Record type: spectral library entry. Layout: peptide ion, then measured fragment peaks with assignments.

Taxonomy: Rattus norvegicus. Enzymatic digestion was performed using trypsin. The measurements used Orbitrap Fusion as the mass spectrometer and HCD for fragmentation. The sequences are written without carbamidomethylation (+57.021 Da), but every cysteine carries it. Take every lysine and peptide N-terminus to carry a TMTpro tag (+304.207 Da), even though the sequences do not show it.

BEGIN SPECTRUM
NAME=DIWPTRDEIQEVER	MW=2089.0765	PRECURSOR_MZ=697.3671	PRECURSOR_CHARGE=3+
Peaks
136.076	9
141.102	11
158.093	13 y1-NH3
159.092	42 imm W
175.119	95 y1
227.103	10
230.171	20
233.181	8
269.125	10
304.162	8 y2
305.215	42 cleaved tag
338.183	8
376.288	61
403.230	27 y3
404.283	100
420.242	73 b1
451.320	36
453.210	9
505.331	14 a2
533.326	43 b2
552.368	30
651.437	12
660.330	10 y5
686.347	11 y11^2
691.410	8 a3
719.405	21 b3
773.416	21 y6
835.929	42 y13^2
836.431	59 y13^2 iso1
844.434	9 b11^2
884.448	9 y7-H2O
902.459	24 y7
965.478	14
965.980	21
967.484	14
967.986	25
990.617	38
1017.486	18 y8
1311.654	11
1354.658	18 y11-NH3
END SPECTRUM
Certainty: 99%

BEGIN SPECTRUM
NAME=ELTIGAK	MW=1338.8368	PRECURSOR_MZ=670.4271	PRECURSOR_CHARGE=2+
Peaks
120.081	3
173.150	4
212.720	7
230.170	37
232.177	8
233.180	14
305.214	27 cleaved tag
388.288	8
406.262	25 a1
425.260	4
434.257	100 b1
451.320	56 y1
519.346	10 a2
522.357	24 y2
547.341	48 b2
579.379	79 y3
604.363	13
620.394	8 a3
630.378	27 b3-H2O
648.389	64 b3
692.463	26 y4
717.446	4
733.478	11 a4
743.462	17 b4-H2O
761.473	24 b4
793.511	20 y5
818.495	25 b5
861.538	4 a6
889.532	14 b6
906.595	13 y6
907.542	4
1035.638	6
1110.682	4
1178.709	7
1179.707	14
1180.710	15
1182.718	12
1183.722	15
1184.726	15
1185.726	20
END SPECTRUM
Certainty: 99%